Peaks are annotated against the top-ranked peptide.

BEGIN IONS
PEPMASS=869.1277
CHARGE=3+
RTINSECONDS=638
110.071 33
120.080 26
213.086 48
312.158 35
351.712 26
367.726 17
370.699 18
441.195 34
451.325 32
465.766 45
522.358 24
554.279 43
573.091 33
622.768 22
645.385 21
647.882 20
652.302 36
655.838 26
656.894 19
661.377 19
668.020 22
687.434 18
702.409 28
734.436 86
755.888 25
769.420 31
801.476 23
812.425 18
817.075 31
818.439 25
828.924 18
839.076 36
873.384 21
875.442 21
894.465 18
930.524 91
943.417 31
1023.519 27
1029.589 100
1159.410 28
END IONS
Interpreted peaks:
y1+ +K(+304.21)	451.325
y2+ +A	522.358
y4+ +PD	734.436
y4++	367.726
y5+ +C(+57.02)	894.465
y6+ +E	1023.519
b4+	645.385
b5+ +G	702.409
b6+ +V	801.476
b7+ +E	930.524
b8+ +V	1029.589
internal VPD	312.158
internal EVPD	441.195
internal PDVEL	554.279
Call: (+304.21)-GPSVGVEVPDVELEC(+57.02)PDAK(+304.21) [99%]
Modifications: a TMTpro tag on the N-terminus, carbamidomethylation on C15 and a TMTpro tag on K19; Chemical formula: C101[13C]14H187N23[15N]4O38S; Precursor mass error: +0.4 ppm; Explained intensity: 45%; Protein's organism: Homo sapiens; Neutral mass: 2604.361 Da

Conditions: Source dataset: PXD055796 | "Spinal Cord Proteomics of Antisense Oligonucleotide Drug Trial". The sample was obtained from Homo sapiens. Digestion of the proteins employed trypsin. The measurements used Orbitrap Astral as the mass spectrometer and HCD for fragmentation.